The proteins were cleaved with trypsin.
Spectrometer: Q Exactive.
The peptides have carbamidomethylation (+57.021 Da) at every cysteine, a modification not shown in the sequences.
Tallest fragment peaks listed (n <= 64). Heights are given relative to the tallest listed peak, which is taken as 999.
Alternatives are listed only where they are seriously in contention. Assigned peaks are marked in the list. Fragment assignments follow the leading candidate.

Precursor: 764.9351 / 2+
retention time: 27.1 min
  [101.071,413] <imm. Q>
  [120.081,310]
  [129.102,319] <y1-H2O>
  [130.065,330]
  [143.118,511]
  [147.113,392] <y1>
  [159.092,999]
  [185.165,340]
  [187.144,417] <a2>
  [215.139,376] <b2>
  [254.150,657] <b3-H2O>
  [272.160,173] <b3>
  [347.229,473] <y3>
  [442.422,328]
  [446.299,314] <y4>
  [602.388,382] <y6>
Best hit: LTGLDGEQIGVVSLK (confidence 90%)
Chemical formula: C67H117N17O23
Precursor error: +3.2 ppm
Backbone bonds with an ion: 6 of 14
Measured neutral mass: 1527.856 Da
Residues the ladder does not order: L1-T2, L4-I9, G10-V11, S13-L14